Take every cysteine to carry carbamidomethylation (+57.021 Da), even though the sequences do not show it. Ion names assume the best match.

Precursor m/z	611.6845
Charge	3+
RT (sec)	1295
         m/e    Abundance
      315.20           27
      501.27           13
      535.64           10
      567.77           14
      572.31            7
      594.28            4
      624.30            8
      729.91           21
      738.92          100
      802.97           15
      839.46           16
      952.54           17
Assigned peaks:
mz,ion
839.46,y7
952.54,y8 +I
738.92,y13++
802.97,y14++ +K
535.64,y14+++
729.91,b13++
Top hit: DLKPSNLLINHRGEVK
Certainty: 0.90
Alternatives: -
Modified residues: none
Elemental formula: C80H137N25O24
Theoretical neutral mass: 1832.0268 Da
Precursor mass error: +2.6 ppm
Matched intensity: 71%
Neutral mass: 1832.032 Da
Residues the ladder does not order: D1-L2, P4-L8, N10-G13, E14-K16

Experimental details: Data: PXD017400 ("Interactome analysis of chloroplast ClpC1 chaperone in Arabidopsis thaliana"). The origin of the sample is Arabidopsis thaliana. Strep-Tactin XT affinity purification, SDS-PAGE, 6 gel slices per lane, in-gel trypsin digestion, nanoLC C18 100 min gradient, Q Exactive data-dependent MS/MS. The sample: material: rosette leaf, StrepTactin affinity eluate. Cleaved with trypsin. Instrument = Q Exactive.